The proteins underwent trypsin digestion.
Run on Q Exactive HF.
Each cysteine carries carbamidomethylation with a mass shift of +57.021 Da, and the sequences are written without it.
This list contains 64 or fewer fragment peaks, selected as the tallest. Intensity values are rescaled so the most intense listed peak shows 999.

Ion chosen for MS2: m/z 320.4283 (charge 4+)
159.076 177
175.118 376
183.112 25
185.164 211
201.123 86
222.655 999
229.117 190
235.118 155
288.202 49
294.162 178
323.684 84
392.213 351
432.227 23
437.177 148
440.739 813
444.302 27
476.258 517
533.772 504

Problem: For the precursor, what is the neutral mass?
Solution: From (m/z − 1.00728) × 4 we get 1277.684 Da.

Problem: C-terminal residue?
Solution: Residue: arginine (R).

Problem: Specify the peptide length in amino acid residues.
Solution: Residues: 11.

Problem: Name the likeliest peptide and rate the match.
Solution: VLDAPHSDLRR - 99%

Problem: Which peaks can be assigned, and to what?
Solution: y1 (175.118), a2 (185.164), int LD-CO (201.123), y3²⁺ (222.655), int LD (229.117), int PH (235.118), y7³⁺ (294.162), y5²⁺ (323.684), y6²⁺ (392.213), y7-NH3²⁺ (432.227), int PHSD (437.177), y7²⁺ (440.739), y3 (444.302), y8²⁺ (476.258), y9²⁺ (533.772)

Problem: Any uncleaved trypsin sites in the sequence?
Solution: 1 missed, following R10.

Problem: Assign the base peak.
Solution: The ion y3²⁺ gives the peak at m/z 222.655; it corresponds to the last 3 residues (LRR), charge 2+.